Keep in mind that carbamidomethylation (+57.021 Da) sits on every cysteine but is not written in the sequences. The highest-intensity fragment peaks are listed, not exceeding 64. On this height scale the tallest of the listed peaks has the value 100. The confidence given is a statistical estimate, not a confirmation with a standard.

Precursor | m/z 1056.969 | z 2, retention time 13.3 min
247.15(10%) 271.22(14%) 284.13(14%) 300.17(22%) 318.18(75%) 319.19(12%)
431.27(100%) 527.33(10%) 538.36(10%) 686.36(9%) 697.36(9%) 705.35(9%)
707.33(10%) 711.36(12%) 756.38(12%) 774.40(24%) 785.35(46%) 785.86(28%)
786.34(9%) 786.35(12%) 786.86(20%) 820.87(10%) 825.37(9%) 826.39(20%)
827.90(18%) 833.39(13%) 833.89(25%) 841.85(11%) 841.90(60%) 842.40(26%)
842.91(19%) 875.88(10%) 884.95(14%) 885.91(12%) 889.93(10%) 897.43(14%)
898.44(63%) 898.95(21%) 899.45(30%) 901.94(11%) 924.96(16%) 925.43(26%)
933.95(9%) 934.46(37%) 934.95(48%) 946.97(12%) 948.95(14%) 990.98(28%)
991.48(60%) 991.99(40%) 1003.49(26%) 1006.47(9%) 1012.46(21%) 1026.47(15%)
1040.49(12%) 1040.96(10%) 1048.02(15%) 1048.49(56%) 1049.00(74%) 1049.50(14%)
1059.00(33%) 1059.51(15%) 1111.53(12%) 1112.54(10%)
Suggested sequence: TLTDEHEADVNNDDIIANN
ID confidence: almost certain
Mods: none
Formula: C85H133N25O38
Monoisotopic mass: 2111.9243 Da
Matched intensity: 33%
Cleavages seen: 10 of 18
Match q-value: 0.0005
Source protein: Protein ERP2 (ERP2, P39704)
Protein's organism: Saccharomyces cerevisiae
Observed mass: 2111.923 Da
Termini: one end was not made by the enzyme
Order taken from the database: L2-H6
Peak labels:
247.15(10%)[y2] 271.22(14%)[?] 284.13(14%)[?] 300.17(22%)[y3-H2O] 318.18(75%)[y3] 319.19(12%)[?]
431.27(100%)[y4 or b4] 527.33(10%)[y5-NH3] 538.36(10%)[?] 686.36(9%)[?] 697.36(9%)[b6] 705.35(9%)[?]
707.33(10%)[?] 711.36(12%)[?] 756.38(12%)[y7-H2O] 774.40(24%)[y7] 785.35(46%)[b14(2+)] 785.86(28%)[?]
786.34(9%)[?] 786.35(12%)[?] 786.86(20%)[?] 820.87(10%)[?] 825.37(9%)[?] 826.39(20%)[b7]
827.90(18%)[?] 833.39(13%)[?] 833.89(25%)[?] 841.85(11%)[y15(2+) or b15(2+)] 841.90(60%)[?] 842.40(26%)[?]
842.91(19%)[?] 875.88(10%)[?] 884.95(14%)[?] 885.91(12%)[?] 889.93(10%)[?] 897.43(14%)[b8]
898.44(63%)[b16(2+)] 898.95(21%)[?] 899.45(30%)[?] 901.94(11%)[?] 924.96(16%)[?] 925.43(26%)[?]
933.95(9%)[?] 934.46(37%)[?] 934.95(48%)[?] 946.97(12%)[?] 948.95(14%)[?] 990.98(28%)[?]
991.48(60%)[?] 991.99(40%)[?] 1003.49(26%)[?] 1006.47(9%)[y18(2+)] 1012.46(21%)[b9] 1026.47(15%)[?]
1040.49(12%)[?] 1040.96(10%)[?] 1048.02(15%)[precursor-H2O(2+)] 1048.49(56%)[?] 1049.00(74%)[?] 1049.50(14%)[?]
1059.00(33%)[?] 1059.51(15%)[?] 1111.53(12%)[b10] 1112.54(10%)[b10 isotope]

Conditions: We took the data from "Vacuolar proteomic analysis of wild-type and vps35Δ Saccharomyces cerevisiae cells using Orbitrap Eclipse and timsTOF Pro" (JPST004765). Sample species: Saccharomyces cerevisiae. Sample conditions: strain: BY4741; material: isolated vacuoles; genotype: vps35 deletion; time: stationary phase. Digestion was done with trypsin. MS2 resolution: low (0.5 m/z tolerance).